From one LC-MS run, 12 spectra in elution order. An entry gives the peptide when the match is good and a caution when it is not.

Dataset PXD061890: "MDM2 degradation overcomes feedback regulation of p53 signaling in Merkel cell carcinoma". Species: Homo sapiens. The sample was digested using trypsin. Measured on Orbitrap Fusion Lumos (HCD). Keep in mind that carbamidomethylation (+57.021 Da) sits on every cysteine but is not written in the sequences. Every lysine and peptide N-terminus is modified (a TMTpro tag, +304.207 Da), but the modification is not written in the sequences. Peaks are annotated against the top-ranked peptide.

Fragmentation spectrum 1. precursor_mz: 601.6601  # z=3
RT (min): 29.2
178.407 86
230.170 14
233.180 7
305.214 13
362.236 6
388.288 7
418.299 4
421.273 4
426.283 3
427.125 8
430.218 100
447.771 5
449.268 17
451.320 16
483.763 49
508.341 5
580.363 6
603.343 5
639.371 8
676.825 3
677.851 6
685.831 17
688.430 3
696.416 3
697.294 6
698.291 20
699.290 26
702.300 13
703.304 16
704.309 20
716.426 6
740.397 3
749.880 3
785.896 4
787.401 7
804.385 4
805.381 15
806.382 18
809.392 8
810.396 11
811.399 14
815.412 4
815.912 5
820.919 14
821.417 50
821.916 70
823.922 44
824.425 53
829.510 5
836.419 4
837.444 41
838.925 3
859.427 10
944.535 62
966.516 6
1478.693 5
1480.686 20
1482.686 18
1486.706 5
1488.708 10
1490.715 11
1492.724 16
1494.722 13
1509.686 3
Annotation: 451.320 -> y1 | 580.363 -> y2 | 740.397 -> y3 | 837.444 -> y4 | 677.851 -> y9(2+) | 362.236 -> b1 | 449.268 -> b2 | 603.343 -> b4 | 716.426 -> b5 | 829.510 -> b6 | 966.516 -> b7 | 421.273 -> a2 | 688.430 -> a5 | 305.214 -> intact tag
Sequence: GSPGLLDPCEK with a sodium ion in place of a proton (+21.982 Da); the site is not settled (possible, 40%)
Precursor neutral mass: 1801.958 Da

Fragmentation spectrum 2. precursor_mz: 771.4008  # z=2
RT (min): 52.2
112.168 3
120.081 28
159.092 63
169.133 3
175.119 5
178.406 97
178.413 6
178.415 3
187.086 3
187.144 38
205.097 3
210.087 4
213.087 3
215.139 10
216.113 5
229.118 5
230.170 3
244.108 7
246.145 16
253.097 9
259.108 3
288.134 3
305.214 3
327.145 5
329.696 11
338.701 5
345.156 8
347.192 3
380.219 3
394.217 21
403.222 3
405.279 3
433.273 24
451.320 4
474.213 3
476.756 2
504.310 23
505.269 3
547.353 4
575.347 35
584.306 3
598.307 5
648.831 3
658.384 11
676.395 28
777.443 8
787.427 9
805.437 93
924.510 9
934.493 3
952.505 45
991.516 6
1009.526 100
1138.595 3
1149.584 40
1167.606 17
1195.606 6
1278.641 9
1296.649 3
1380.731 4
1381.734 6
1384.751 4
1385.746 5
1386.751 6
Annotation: 246.145 -> y2 | 347.192 -> y3 | 433.273 -> b1 | 504.310 -> b2 | 575.347 -> b3 | 676.395 -> b4 | 805.437 -> b5 | 952.505 -> b6 | 1009.526 -> b7 | 1195.606 -> b8 | 1296.649 -> b9 | 229.118 -> y2-NH3 | 658.384 -> b4-H2O | 787.427 -> b5-H2O | 934.493 -> b6-H2O | 991.516 -> b7-H2O | 1278.641 -> b9-H2O | 405.279 -> a1 | 547.353 -> a3 | 777.443 -> a5 | 924.510 -> a6 | 1167.606 -> a8 | 187.144 -> TL-CO internal | 205.097 -> FG internal | 215.139 -> TL internal | 216.113 -> GW-CO internal | 244.108 -> GW internal | 288.134 -> WT internal | 327.145 -> GWT-H2O internal | 345.156 -> GWT internal | 120.081 -> immonium F | 159.092 -> immonium W | 305.214 -> intact tag
Sequence: QAATEFGWTLN (confident, 99%)
Precursor error: +1.6 ppm | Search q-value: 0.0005 | Precursor neutral mass: 1540.787 Da

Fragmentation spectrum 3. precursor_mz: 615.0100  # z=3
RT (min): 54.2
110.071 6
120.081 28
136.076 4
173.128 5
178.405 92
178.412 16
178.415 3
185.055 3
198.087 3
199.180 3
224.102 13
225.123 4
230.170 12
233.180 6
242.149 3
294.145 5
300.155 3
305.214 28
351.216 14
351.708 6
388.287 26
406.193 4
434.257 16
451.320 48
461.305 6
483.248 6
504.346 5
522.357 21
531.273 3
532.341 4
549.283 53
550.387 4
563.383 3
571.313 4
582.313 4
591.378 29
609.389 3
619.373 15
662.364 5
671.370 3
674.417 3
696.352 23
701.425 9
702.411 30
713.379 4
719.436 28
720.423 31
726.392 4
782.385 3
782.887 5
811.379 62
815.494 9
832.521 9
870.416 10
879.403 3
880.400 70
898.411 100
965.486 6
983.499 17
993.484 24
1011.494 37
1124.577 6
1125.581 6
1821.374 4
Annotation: 451.320 -> y1 | 522.357 -> y2 | 591.378 -> y3 | 719.436 -> y4 | 832.521 -> y5 | 434.257 -> b1 | 549.283 -> b2 | 696.352 -> b3 | 811.379 -> b4 | 898.411 -> b5 | 1011.494 -> b6 | 1124.577 -> b7 | 504.346 -> y2-H2O | 701.425 -> y4-H2O | 702.411 -> y4-NH3 | 351.216 -> y4-H2O(2+) | 351.708 -> y4-NH3(2+) | 815.494 -> y5-NH3 | 531.273 -> b2-H2O | 880.400 -> b5-H2O | 993.484 -> b6-H2O | 870.416 -> a5 | 983.499 -> a6 | 198.087 -> QS[Dehydrated] internal | 242.149 -> LQ internal | 120.081 -> immonium F | 305.214 -> intact tag | 1125.581 -> b7 M+1
Sequence: EDFDSLLQS[Dehydrated]AK (probable, 90%)
Precursor error: +3.3 ppm | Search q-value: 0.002 | Precursor neutral mass: 1842.008 Da

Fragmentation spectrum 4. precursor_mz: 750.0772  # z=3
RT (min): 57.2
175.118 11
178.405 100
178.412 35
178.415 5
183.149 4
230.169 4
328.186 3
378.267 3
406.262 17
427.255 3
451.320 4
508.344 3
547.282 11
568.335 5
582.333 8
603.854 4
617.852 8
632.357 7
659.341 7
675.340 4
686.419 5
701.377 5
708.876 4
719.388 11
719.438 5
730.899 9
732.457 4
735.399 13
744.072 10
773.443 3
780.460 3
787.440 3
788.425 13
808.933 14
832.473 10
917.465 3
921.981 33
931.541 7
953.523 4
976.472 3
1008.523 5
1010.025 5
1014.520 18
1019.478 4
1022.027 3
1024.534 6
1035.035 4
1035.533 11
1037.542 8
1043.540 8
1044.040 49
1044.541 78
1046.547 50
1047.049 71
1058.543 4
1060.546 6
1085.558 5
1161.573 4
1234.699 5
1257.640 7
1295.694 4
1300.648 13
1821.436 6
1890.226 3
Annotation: none
Sequence: no peptide assigned
Precursor neutral mass: 2247.210 Da

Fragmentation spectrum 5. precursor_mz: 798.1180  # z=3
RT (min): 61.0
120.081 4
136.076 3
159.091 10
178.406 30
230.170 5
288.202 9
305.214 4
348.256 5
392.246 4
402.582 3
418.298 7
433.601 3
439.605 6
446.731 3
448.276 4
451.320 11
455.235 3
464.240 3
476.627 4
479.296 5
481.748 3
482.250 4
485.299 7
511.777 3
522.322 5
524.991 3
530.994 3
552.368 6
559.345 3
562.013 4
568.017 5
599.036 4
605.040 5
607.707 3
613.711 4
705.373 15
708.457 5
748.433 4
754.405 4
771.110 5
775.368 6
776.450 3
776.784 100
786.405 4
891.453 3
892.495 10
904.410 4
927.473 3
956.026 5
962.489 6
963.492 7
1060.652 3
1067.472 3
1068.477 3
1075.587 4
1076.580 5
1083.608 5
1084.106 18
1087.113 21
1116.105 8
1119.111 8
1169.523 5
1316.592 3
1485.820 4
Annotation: 451.320 -> y1 | 708.457 -> y4 | 1485.820 -> y11 | 418.298 -> b1 | 776.784 -> precursor-CH4SO(3+) | 305.214 -> intact tag
Sequence: LTM[Oxidation]QITALNENLGTVK with a sodium ion in place of a proton (+21.982 Da); the site is not settled (possible, 40%)
Precursor neutral mass: 2391.332 Da

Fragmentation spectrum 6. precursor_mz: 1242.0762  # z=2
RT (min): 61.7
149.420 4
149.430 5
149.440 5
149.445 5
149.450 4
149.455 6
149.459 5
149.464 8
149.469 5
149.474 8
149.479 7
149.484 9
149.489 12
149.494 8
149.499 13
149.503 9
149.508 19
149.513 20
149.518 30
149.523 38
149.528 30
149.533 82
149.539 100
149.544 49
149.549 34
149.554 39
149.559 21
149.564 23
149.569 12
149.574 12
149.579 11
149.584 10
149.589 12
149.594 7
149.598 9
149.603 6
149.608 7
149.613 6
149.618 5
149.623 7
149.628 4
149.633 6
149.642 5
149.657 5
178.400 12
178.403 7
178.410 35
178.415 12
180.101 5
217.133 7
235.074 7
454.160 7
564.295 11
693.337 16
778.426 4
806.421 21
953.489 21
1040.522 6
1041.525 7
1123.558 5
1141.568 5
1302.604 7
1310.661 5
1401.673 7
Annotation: 454.160 -> y4 | 564.295 -> b3 | 693.337 -> b4 | 806.421 -> b5 | 953.489 -> b6 | 1040.522 -> b7 | 1141.568 -> b8 | 1123.558 -> b8-H2O | 778.426 -> a5 | 1041.525 -> b7 M+1
Sequence: GSDELFSTCVTNGPFIM[Oxidation]SSN (probable, 85%)
Precursor error: +2.5 ppm | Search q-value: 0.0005 | Precursor neutral mass: 2482.138 Da

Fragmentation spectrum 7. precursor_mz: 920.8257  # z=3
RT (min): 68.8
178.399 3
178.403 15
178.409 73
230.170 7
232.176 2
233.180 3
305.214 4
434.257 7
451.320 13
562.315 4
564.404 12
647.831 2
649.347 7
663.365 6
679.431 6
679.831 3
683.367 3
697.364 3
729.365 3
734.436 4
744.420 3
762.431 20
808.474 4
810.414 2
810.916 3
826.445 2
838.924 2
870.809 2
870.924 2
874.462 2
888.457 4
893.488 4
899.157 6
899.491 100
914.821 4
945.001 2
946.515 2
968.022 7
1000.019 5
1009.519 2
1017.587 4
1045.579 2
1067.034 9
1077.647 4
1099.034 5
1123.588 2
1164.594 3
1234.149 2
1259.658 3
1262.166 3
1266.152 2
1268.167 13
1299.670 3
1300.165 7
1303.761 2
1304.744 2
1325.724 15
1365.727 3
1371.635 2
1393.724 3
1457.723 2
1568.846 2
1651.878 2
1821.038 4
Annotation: 451.320 -> y1 | 564.404 -> y2 | 679.431 -> y3 | 808.474 -> y4 | 1077.647 -> y7 | 1325.724 -> y9 | 663.365 -> y9(2+) | 1568.846 -> y12 | 1000.019 -> y16(2+) | 434.257 -> b1 | 562.315 -> b2 | 649.347 -> b3 | 762.431 -> b4 | 946.515 -> b6 | 1045.579 -> b7 | 1651.878 -> y13-CH4SO | 968.022 -> y16-CH4SO(2+) | 744.420 -> b4-H2O | 734.436 -> a4 | 1017.587 -> a7 | 899.491 -> precursor-CH4SO(3+) | 914.821 -> precursor-H2O(3+) | 305.214 -> intact tag
Sequence: EQSLPSVM[Oxidation]GSVPEGVLEDIK, carrying a sodium ion in place of a proton (+21.982 Da) at an undetermined site (probable, 90%)
Precursor neutral mass: 2759.455 Da

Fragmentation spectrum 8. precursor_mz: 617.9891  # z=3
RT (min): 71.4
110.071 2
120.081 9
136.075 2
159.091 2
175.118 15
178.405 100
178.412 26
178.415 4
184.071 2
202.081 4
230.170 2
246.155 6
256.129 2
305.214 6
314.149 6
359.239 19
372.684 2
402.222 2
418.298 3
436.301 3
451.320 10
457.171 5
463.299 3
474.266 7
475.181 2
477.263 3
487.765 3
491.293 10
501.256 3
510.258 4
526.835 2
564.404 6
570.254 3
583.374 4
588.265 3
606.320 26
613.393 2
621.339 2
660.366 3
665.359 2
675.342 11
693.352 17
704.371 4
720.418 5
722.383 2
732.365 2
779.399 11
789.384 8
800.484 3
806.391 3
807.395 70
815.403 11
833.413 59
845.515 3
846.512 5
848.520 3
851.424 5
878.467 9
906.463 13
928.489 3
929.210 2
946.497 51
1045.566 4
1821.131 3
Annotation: none
Sequence: unidentified
Precursor neutral mass: 1850.945 Da

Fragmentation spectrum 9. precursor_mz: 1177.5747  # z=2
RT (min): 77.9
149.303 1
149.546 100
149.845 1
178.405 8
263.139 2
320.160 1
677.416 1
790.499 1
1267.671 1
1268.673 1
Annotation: 263.139 -> y2 | 320.160 -> y3 | 677.416 -> b4 | 790.499 -> b5 | 1267.671 -> b10 | 1268.673 -> b10 M+1
Sequence: TLSAISSSTDPTSYDGFGPF (probable, 90%)
Precursor error: +2.6 ppm | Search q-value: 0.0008 | Precursor neutral mass: 2353.135 Da

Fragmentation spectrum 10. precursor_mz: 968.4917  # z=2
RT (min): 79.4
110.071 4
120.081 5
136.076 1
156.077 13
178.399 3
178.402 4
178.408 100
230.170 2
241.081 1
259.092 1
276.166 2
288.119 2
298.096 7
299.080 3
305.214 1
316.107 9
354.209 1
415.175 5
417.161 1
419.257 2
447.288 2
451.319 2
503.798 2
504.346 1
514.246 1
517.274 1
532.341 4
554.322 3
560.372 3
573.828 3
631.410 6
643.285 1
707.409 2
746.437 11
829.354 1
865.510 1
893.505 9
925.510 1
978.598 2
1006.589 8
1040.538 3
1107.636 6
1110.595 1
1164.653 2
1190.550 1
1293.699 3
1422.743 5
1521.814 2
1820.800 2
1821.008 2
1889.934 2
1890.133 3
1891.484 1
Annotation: 156.077 -> y1 | 316.107 -> y2 | 415.175 -> y3 | 514.246 -> y4 | 643.285 -> y5 | 829.354 -> y7 | 1190.550 -> y10 | 419.257 -> b1 | 532.341 -> b2 | 631.410 -> b3 | 746.437 -> b4 | 893.505 -> b5 | 1006.589 -> b6 | 1107.636 -> b7 | 1164.653 -> b8 | 1293.699 -> b9 | 1422.743 -> b10 | 1521.814 -> b11 | 298.096 -> y2-H2O | 504.346 -> a2 | 865.510 -> a5 | 978.598 -> a6 | 288.119 -> TGE internal | 417.161 -> TGEE internal | 110.071 -> immonium H | 120.081 -> immonium F | 305.214 -> intact tag
Sequence: NLVDFLTGEEVVCH (confident, 99%)
Precursor error: -2.3 ppm | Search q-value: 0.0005 | Precursor neutral mass: 1934.969 Da

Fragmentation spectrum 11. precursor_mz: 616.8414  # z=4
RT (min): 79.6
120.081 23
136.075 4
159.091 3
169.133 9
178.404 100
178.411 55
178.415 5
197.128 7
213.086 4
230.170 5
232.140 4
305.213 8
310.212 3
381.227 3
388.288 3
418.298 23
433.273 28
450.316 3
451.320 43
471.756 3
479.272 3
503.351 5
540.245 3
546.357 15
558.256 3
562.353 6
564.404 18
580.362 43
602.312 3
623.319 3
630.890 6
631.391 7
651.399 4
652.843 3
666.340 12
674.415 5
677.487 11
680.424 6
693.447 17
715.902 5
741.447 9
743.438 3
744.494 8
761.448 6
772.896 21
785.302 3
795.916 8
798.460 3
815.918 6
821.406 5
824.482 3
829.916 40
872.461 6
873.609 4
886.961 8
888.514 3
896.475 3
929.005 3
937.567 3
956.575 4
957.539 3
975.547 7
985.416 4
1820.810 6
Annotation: none
Sequence: no peptide assigned
Precursor neutral mass: 2463.336 Da

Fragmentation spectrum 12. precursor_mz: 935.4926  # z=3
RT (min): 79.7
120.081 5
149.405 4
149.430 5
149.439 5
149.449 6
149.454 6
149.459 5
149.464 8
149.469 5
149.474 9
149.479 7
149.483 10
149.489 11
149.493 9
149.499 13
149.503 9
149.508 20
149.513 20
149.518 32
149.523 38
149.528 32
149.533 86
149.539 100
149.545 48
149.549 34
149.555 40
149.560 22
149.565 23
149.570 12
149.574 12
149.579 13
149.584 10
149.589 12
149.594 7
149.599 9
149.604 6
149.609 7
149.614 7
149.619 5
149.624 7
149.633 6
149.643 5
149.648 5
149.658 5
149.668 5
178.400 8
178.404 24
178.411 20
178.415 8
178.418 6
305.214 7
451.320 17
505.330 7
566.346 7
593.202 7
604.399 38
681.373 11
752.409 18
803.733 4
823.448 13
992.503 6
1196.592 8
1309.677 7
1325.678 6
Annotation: 451.320 -> y1 | 566.346 -> y2 | 681.373 -> y3 | 752.409 -> y4 | 823.448 -> y5 | 505.330 -> b2 | 604.399 -> b3 | 992.503 -> b6 | 1196.592 -> b8 | 1309.677 -> b9 | 120.081 -> immonium F | 305.214 -> intact tag
Sequence: TVVP[Oxidation]CDFGLSTEEILAADDK (possible, 40%)
Precursor neutral mass: 2803.456 Da